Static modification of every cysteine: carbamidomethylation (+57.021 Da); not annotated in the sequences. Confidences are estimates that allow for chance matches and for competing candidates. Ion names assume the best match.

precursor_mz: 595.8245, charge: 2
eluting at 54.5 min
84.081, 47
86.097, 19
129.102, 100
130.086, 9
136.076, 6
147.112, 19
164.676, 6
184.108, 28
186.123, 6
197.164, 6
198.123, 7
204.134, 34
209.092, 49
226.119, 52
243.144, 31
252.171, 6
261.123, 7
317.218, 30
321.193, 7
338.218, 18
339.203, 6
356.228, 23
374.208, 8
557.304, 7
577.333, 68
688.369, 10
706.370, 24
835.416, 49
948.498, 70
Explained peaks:
mz,ion
147.112,y1+
204.134,y2+
317.218,y3+
577.333,y5+
706.370,y6+
835.416,y7+
948.498,y8+
243.144,b2+
356.228,b3+
129.102,y1-H2O+
130.086,y1-NH3+
186.123,y2-H2O+
688.369,y6-H2O+
226.119,b2-NH3+
338.218,b3-H2O+
339.203,b3-NH3+
261.123,PY internal
374.208,PYL internal
84.081,imm K-NH3
86.097,imm L/I
136.076,imm Y
Assignment: NKLEEPYLGK, probability 0.99
Mods: none; Elemental formula: C54H87N13O17; Mass error: +0.1 ppm; Observed mass: 1189.634 Da; Termini: one end was not made by the enzyme

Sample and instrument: Digested with trypsin. Run on Q Exactive Plus.